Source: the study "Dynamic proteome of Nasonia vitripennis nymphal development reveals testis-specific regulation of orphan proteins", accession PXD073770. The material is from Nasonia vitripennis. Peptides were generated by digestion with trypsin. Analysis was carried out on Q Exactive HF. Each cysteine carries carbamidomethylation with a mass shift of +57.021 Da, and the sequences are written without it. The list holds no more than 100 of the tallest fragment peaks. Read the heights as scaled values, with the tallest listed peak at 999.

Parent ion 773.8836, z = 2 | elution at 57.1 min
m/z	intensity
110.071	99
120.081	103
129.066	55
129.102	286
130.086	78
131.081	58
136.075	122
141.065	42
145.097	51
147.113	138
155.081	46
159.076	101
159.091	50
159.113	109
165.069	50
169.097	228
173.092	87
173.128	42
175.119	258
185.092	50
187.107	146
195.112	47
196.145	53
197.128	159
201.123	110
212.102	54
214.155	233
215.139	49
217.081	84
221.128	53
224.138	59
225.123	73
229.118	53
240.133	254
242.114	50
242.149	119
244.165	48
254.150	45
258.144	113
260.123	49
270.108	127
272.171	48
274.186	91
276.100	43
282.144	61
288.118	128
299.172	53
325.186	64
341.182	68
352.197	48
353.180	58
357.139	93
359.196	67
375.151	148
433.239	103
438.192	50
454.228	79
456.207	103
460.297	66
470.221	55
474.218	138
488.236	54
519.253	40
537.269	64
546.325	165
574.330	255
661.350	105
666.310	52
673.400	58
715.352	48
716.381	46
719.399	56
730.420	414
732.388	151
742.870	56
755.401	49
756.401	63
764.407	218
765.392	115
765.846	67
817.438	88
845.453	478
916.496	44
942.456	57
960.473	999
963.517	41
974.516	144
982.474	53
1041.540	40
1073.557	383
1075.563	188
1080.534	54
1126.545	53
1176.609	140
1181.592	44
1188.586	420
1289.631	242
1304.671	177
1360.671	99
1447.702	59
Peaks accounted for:
y1+ +R: 175.119
y2+ +V: 274.186
y5+ +NSV: 574.330
y6+ +V: 673.400
y7+ +G: 730.420
y8+ +D: 845.453
y9+ +D: 960.473
y10+ +I: 1073.557
y11+ +D: 1188.586
y12+ +T: 1289.631
y13+ +A: 1360.671
y14+ +S: 1447.702
b2+ +VS: 187.107
b3+ +A: 258.144
b4+ +T: 359.196
b5+ +D: 474.218
y9-H2O+: 942.456
y14-H2O++: 715.352
b2-H2O+: 169.097
b3-H2O+: 240.133
b4-H2O+: 341.182
b5-H2O+: 456.207
a2+: 159.113
internal SA-CO: 131.081
internal SA-H2O: 141.065
internal AT-CO: 145.097
internal AT-H2O: 155.081
internal SA: 159.076
internal AT: 173.092
internal DI-CO: 201.123
internal TD: 217.081
internal DI: 229.118
internal SAT-H2O: 242.114
internal SAT: 260.123
internal ATD-H2O: 270.108
internal ATD: 288.118
internal SATD: 375.151
ID: VSATDIDDGVNSVVR
ID confidence: fairly confident
Mods: none | Chemical formula: C63H107N19O26 | Calculated monoisotopic mass: 1545.7635 Da | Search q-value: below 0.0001 | Precursor neutral mass: 1545.753 Da
Another precursor seems to contribute: QLGATTELADLGTQK [z=2] - y1+ 147.113, b2+ 242.149, b3+ 299.172, y4+ 433.239, y5+ 546.325, y6+ 661.350, y7+ 732.388, y9+ 974.516, y10+ 1075.563, y11+ 1176.609, y13+ 1304.671